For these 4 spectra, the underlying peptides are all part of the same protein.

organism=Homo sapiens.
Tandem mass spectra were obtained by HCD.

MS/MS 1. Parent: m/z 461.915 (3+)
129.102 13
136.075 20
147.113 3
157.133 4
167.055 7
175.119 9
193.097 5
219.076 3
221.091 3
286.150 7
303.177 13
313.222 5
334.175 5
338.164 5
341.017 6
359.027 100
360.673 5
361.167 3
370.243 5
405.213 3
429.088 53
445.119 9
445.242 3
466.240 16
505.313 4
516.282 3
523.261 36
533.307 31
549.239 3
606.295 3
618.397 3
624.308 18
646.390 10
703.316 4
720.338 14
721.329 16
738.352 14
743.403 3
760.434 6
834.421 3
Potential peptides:
* KAIGYLNTGYQR	99%
Peaks accounted for:
ion	m/z
imm Y	136.075
y1	175.119
int(GY-CO)	193.097
int(GY)	221.091
y2-NH3	286.150
y2	303.177
b3	313.222
int(IGY)	334.175
y6-H2O++	360.673
y6-NH3++	361.167
b4	370.243
int(AIGY)	405.213
y3	466.240
a5	505.313
b5-NH3	516.282
y4	523.261
b5	533.307
y5-H2O	606.295
a6	618.397
y5	624.308
b6	646.390
y6-H2O	720.338
y6-NH3	721.329
y6	738.352
b7-NH3	743.403
b7	760.434

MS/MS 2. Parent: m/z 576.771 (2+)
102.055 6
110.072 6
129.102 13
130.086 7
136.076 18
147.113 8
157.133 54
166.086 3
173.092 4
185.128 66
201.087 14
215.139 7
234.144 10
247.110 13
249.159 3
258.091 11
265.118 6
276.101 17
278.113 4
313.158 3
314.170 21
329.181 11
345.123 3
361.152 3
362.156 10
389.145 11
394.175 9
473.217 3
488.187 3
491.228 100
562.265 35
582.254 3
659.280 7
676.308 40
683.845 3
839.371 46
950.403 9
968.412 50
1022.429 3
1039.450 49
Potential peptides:
* IAEYNAPC[+57.0215]SK	99%
Peaks accounted for:
ion	m/z
imm E	102.055
y1-H2O	129.102
y1-NH3	130.086
imm Y	136.076
y1	147.113
a2	157.133
int(AE-CO)	173.092
b2	185.128
int(AE)	201.087
y2	234.144
int(PC[+57.0215])	258.091
int(YN)	278.113
b3	314.170
int(PC[+57.0215]S)	345.123
y3	394.175
y4-H2O	473.217
y4	491.228
y5	562.265
y6-NH3	659.280
y6	676.308
y7	839.371
y8-H2O	950.403
y8	968.412
y9-NH3	1022.429
y9	1039.450

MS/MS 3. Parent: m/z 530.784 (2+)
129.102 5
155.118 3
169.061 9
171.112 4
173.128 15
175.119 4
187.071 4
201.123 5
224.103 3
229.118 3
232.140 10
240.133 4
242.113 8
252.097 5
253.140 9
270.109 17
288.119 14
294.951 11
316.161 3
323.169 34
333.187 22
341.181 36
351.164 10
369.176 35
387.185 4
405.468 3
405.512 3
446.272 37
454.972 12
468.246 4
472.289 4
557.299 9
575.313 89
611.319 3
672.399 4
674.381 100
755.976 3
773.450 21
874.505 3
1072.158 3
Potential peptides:
* EGTVVELTGR	99%
Peaks accounted for:
ion	m/z
b2-H2O	169.061
int(TV-CO)	173.128
y1	175.119
b2	187.071
int(TV)	201.123
int(VE)	229.118
y2	232.140
b3-H2O	270.109
b3	288.119
y3-NH3	316.161
y3	333.187
b4-H2O	369.176
b4	387.185
y4	446.272
b5-H2O	468.246
y5-H2O	557.299
y5	575.313
y6	674.381
y7	773.450
y8	874.505

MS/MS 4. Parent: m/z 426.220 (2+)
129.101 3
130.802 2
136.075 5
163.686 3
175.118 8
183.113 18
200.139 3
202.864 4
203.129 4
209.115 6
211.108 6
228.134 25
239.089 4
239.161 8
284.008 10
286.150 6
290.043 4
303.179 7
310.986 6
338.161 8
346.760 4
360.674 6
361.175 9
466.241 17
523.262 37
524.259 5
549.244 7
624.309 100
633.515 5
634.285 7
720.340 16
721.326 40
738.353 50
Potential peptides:
* LNTGYQR	99%
Peaks accounted for:
ion	m/z
imm Y	136.075
y1	175.118
a2	200.139
b2-NH3	211.108
b2	228.134
y2-NH3	286.150
y2	303.179
y6-H2O++	360.674
y3	466.241
y4	523.262
y5	624.309
y6-H2O	720.340
y6-NH3	721.326
y6	738.353

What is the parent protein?
Alpha-2-macroglobulin (A2M, P01023).

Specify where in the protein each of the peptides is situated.
EGTVVELTGR (329-338), KAIGYLNTGYQR (1003-1014), LNTGYQR (1008-1014), IAEYNAPCSK (1460-1469).

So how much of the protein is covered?
Covered: 32 of 1474 residues = 2%.